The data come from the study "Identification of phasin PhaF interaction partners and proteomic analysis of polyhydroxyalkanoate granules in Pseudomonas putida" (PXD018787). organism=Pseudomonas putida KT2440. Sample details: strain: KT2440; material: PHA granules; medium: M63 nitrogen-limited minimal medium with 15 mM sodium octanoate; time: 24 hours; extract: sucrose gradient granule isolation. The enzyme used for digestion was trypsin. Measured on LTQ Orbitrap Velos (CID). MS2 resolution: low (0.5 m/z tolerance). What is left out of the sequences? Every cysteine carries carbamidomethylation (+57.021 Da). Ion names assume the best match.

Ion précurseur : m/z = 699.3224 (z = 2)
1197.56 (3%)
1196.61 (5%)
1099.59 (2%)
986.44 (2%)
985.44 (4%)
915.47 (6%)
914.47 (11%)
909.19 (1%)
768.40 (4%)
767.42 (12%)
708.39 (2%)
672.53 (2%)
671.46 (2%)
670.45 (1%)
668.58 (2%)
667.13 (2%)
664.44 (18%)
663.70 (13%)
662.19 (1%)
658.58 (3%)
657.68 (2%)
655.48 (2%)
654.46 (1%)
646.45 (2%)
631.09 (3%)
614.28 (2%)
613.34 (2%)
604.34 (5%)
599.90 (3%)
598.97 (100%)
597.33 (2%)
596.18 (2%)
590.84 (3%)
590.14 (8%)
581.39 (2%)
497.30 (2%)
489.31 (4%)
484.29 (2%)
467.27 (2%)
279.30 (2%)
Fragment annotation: b5-NH3 (467.27), b5 (484.29), y4 (489.31), y10++ (598.97), y5 (604.34), b6-H2O (613.34), b6-NH3 (614.28), y6 (767.42), y6 M+1 (768.40), y7 (914.47), y7 M+1 (915.47), y8 (985.44), y8 M+1 (986.44), y10 (1196.61), y10 M+1 (1197.56)
Peptide: SNPNAFYDSLNR (high, 99%)
Modified residues: none | Chemical formula: C60H88N18O21 | Bonds covered: 6 of 11 | Protein match: Toluene tolerance protein (ttg2D, Q88P91) | Protein's organism: Pseudomonas putida | Residues whose order the peaks leave open: S1-N2, P3-N4, S9-R12